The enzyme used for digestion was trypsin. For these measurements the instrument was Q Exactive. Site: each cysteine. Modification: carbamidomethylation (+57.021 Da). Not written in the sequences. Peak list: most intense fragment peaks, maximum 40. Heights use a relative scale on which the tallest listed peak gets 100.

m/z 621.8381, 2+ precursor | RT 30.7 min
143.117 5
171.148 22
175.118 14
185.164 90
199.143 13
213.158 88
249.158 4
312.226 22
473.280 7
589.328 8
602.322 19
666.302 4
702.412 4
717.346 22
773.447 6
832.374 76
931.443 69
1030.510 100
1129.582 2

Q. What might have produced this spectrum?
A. IVVVDDEQAVR 0.99

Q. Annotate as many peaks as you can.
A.
  175.12 y1
  473.28 y4
  602.32 y5
  717.35 y6
  832.37 y7
  931.44 y8
  1030.51 y9
  1129.58 y10
  213.16 b2
  312.23 b3
  185.16 a2
  171.15 int(VV-CO)
  199.14 int(VV)

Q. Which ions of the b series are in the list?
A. b2 and b3.

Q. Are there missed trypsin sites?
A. Zero.

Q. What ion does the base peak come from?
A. m/z 1030.510, ion y9, the last 9 residues (VVDDEQAVR), charge 1+.

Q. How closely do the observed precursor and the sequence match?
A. The calculated m/z is 621.8381, so the error is +0.1 ppm.